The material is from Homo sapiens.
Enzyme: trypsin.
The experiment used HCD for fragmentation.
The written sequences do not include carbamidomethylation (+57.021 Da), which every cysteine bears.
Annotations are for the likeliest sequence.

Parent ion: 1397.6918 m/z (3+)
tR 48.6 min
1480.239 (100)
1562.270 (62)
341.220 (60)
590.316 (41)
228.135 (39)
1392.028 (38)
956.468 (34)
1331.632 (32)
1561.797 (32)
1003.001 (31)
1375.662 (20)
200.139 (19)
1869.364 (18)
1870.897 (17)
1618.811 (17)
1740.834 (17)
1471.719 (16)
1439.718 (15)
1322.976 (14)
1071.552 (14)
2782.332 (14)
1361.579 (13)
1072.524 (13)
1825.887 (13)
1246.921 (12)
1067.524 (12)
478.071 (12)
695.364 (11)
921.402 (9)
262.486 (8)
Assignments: 590.316 is y6, 1071.552 is y11, 1439.718 is y14 +PRD, 1003.001 is y20 2+, 1067.524 is y21 2+ +E, 1331.632 is y26 2+, 1480.239 is y29 2+ +PLS, 1825.887 is y35 2+, 1869.364 is y36 2+ +S, 228.135 is b2 +NL, 341.220 is b3 +L, 956.468 is b9, 1471.719 is y29-NH3 2+, 695.364 is b7-H2O, 200.139 is a2, 1392.028 is parent-NH3 3+
Candidates, best first:
#1 NLLLSGDNELYPLSPGKDMEPNGPSLPRDEGPPTPSSATK 90%
Mods: none | Formula: C181H288N48O64S | Calculated mass: 4190.0478 Da | Cleavages seen: 12 of 39 | Protein's organism: Homo sapiens | Residues the ladder does not order: N1-L2, G6-E9, L10-Y11, P12-S14, P15-M19, P21-L26, P27-D29, E30-T34, P35-K40